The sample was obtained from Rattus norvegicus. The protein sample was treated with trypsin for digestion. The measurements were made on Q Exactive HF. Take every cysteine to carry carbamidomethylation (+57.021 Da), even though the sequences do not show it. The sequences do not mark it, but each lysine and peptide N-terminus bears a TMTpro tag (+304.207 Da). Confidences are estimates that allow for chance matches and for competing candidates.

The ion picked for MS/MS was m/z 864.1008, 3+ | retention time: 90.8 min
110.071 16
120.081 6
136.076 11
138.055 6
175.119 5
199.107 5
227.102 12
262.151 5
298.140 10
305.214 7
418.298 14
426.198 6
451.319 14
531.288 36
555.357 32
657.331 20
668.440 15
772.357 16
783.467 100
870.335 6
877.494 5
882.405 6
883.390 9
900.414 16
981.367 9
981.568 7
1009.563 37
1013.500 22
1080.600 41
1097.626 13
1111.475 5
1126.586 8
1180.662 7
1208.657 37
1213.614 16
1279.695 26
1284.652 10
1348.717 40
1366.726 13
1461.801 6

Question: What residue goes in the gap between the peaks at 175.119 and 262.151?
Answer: The separation is 87.032, consistent with serine (S) at residue mass 87.032.

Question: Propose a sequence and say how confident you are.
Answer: IHIDPEAQASLLQDGS(ph)PATSR
How sure: 0.99

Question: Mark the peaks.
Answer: b4 at 783.467 | b7 at 1080.600 | b10-H2O at 1348.717 | b6 at 1009.563 | b8 at 1208.657 | y5 at 531.288 | b2 at 555.357 | b9 at 1279.695 | y10-H3PO4 at 1013.500 | y7-H3PO4 at 657.331 | immonium H at 110.071 | y9-H3PO4 at 900.414 | y8-H3PO4 at 772.357 | y12-H3PO4 at 1213.614 | b3 at 668.440 | b1 at 418.298 | b10 at 1366.726 | internal-PE at 227.102 | y13-H3PO4 at 1284.652 | internal-PEA at 298.140 | y9-NH3 at 981.367 | y11-H3PO4 at 1126.586 | a6 at 981.568 | tag ion at 305.214 | a8 at 1180.662 | internal-PEAQ at 426.198 | y8 at 870.335 | b11-H2O at 1461.801 | y10 at 1111.475 | y1 at 175.119 | y2 at 262.151 | internal-PE-CO at 199.107

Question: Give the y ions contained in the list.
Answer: y1, y2, y5, y8 and y10.

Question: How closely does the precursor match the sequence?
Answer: Using the theoretical m/z of 864.0993, one obtains an error of +1.7 ppm.